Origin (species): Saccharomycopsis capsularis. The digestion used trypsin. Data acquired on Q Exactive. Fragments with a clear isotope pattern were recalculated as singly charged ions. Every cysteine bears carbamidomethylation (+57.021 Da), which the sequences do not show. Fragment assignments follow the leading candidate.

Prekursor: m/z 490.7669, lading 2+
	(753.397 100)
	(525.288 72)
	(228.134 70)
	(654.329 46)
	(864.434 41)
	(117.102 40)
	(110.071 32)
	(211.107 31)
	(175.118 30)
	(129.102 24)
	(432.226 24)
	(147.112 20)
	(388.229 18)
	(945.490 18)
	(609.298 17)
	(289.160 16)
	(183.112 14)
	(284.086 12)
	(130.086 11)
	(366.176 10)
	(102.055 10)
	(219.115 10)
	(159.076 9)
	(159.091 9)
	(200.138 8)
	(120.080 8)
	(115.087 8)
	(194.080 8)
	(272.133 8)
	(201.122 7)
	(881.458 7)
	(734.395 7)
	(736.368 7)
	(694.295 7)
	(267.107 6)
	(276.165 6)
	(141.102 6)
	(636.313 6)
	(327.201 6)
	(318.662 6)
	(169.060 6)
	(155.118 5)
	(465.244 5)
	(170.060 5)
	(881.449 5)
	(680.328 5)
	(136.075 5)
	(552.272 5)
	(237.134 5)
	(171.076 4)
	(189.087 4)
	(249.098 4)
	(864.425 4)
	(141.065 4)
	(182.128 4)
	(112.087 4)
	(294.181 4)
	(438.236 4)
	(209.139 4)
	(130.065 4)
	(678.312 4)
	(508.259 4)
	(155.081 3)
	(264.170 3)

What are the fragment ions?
{"y1 +R": 175.12, "y2 +N": 289.16, "y3 +V": 388.23, "y4 +H": 525.29, "y5 +E": 654.33, "y6 +V": 753.40, "y7 +Q": 881.46, "b2 +VQ": 228.13, "b3 +V": 327.20, "y2-NH3": 272.13, "y4-NH3": 508.26, "y5-H2O": 636.31, "y5-H2O 2+": 318.66, "y6-NH3": 736.37, "y7-NH3": 864.43, "y7-H2O 2+": 432.23, "b2-NH3": 211.11, "b4-H2O": 438.24, "a2": 200.14, "HV-CO internal": 209.14, "HV internal": 237.13, "EH-H2O internal": 249.10, "EH internal": 267.11, "VEH internal": 366.18, "VEHV internal": 465.24, "imm. E": 102.06, "imm. H": 110.07, "imm. R-NH3": 112.09}

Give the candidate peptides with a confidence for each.
- VQVEHVNR, 99%

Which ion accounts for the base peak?
The ion at m/z 753.397 is y6, corresponding to the last 6 residues (VEHVNR), charge 1+.

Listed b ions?
b2 and b3.